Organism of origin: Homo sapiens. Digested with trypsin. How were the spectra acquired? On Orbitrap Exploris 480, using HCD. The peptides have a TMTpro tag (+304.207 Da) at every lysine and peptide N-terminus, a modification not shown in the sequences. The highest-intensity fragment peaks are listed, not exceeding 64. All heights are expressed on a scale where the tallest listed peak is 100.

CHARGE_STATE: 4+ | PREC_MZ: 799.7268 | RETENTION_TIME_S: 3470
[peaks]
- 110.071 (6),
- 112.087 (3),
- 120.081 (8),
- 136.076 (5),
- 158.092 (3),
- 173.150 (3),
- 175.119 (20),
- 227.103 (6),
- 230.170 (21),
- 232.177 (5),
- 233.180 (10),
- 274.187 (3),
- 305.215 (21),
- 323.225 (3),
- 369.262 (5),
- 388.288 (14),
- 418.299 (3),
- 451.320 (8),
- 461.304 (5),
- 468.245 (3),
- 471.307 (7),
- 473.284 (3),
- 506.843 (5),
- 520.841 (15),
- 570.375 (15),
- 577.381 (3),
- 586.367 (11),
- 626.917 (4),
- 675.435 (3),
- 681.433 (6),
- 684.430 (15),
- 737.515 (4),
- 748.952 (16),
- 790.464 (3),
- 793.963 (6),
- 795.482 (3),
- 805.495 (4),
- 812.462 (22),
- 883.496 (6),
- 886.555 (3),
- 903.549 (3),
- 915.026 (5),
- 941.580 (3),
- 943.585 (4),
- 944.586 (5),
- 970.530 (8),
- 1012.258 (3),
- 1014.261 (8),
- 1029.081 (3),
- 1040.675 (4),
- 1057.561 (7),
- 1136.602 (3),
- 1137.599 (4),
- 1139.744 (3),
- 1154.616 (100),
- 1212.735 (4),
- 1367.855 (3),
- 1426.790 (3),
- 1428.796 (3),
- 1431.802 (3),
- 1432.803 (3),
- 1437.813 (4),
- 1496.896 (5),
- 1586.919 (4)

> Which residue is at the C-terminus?
R = arginine.

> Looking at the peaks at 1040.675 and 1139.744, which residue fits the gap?
The two peaks differ by 99.069; this matches valine (V), residue mass 99.068.

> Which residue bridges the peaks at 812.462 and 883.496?
With a residue mass of 71.037, alanine (A) matches the gap of 71.034.

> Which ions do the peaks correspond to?
| m/z | ion |
|---|---|
| 175.119 | y1 +R |
| 274.187 | y2 +V |
| 473.284 | y4 +QA |
| 586.367 | y5 +L |
| 812.462 | y7 +PE |
| 883.496 | y8 +A |
| 970.530 | y9 +S |
| 1057.561 | y10 +S |
| 1154.616 | y11 +P |
| 1586.919 | y12 +K |
| 793.963 | y12 2+ |
| 915.026 | y14 2+ +EI |
| 1029.081 | y16 2+ +LD |
| 737.515 | b1 +K |
| 369.262 | b1 2+ |
| 471.307 | b3 2+ +FG |
| 1040.675 | b4 +V |
| 520.841 | b4 2+ |
| 1139.744 | b5 +V |
| 570.375 | b5 2+ |
| 626.917 | b6 2+ +L |
| 1367.855 | b7 +D |
| 684.430 | b7 2+ |
| 1496.896 | b8 +E |
| 748.952 | b8 2+ |
| 805.495 | b9 2+ +I |
| 681.433 | b10 3+ +K |
| 795.482 | b14 3+ |
| 158.092 | y1-NH3 |
| 1136.602 | y11-H2O |
| 1137.599 | y11-NH3 |
| 227.103 | internal-PE |
| 468.245 | internal-PELQ |
| 675.435 | internal-EIK |
| 790.464 | internal-DEIK |
| 112.087 | imm(R-NH3) |
| 120.081 | imm(F) |
| 305.215 | cleaved tag |

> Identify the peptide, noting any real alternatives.
KFGVVLDEIKPSSAPELQAVR - 0.99